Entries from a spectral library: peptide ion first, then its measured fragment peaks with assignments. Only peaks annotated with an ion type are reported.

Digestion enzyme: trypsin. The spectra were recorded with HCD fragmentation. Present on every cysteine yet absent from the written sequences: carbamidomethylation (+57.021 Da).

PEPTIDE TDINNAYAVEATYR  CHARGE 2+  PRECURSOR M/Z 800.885
136.076; 21 = imm Y / 175.120; 22 = y1 / 217.082; 34 = b2
228.134; 10 = internal IN / 229.094; 16 = internal NN / 265.119; 9 = internal TY
300.130; 17 = internal NNA / 338.183; 9 = y2 / 439.232; 9 = y3
444.208; 10 = b4 / 510.267; 29 = y4 / 541.227; 12 = b5-17
612.264; 11 = b6-17 / 629.288; 9 = b6 / 639.312; 36 = y5
738.380; 36 = y6 / 809.416; 92 = y7 / 972.479; 100 = y8
1043.516; 49 = y9 / 1144.532; 8 = b11-18 / 1157.557; 31 = y10
1271.609; 30 = y11
Probability: 99%

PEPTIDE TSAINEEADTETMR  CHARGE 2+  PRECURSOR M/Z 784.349
157.134; 13 = internal AI-28 / 161.092; 8 = a2 / 171.076; 50 = b2-18
175.119; 11 = y1 / 185.129; 7 = internal AI / 189.087; 15 = b2
228.134; 11 = internal IN / 242.114; 84 = b3-18 / 244.093; 11 = internal NE
260.125; 50 = b3 / 299.173; 5 = internal AIN / 306.159; 4 = y2
345.214; 16 = a4 / 357.178; 5 = internal INE / 373.136; 5 = internal NEE
373.211; 9 = b4 / 407.207; 14 = y3 / 470.226; 9 = b5-17
536.252; 7 = y4 / 637.298; 42 = y5 / 752.322; 27 = y6
823.362; 44 = y7 / 934.386; 9 = y8-18 / 952.406; 55 = y8
1063.437; 7 = y9-18 / 1081.447; 44 = y9 / 1178.469; 17 = y10-17
1195.489; 100 = y10 / 1308.580; 19 = y11
Probability: 99%